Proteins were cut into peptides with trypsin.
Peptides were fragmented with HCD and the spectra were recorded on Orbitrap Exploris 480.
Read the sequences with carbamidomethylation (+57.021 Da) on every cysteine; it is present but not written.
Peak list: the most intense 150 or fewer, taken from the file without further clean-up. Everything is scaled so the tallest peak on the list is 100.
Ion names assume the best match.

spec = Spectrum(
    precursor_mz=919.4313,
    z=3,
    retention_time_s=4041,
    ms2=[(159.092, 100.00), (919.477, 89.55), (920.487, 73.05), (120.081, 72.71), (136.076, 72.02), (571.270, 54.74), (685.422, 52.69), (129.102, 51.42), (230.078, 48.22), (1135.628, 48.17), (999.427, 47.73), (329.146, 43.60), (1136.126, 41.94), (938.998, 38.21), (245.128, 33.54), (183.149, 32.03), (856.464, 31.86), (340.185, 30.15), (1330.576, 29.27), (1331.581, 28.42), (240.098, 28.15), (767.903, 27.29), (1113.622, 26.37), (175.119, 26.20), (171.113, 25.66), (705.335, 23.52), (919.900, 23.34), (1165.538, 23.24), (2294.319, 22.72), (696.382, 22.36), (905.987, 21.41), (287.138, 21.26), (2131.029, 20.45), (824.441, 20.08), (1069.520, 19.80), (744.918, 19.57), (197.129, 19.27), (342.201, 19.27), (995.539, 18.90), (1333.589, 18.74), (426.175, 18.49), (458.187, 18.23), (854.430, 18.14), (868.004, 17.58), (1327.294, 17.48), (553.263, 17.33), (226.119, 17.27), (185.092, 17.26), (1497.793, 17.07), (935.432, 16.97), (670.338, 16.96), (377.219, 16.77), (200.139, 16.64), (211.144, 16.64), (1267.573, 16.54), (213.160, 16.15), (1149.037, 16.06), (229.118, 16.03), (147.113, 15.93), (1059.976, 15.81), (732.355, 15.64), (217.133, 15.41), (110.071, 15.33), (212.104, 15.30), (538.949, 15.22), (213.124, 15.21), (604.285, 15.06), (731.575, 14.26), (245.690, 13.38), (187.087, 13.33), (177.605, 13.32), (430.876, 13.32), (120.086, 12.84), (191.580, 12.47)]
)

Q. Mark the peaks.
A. 120.081 [Imm-F]; 129.102 [y1-H2O]; 136.076 [Imm-Y]; 147.113 [y1]; 230.078 [b2]; 329.146 [b3]; 342.201 [int VEL]; 377.219 [y3-CH4SO]; 458.187 [b4]; 553.263 [b5-H2O]; 571.270 [b5]; 604.285 [y4]; 670.338 [b6]; 705.335 [y5]; 935.432 [y7-CH4SO]; 999.427 [y7]; 1069.520 [b10]; 1330.576 [y10]; 1331.581 [y10 iso1]

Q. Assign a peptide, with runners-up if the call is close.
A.
1. NDVELVAVNDPFITTEYMTYM[Oxidation]FK, very strong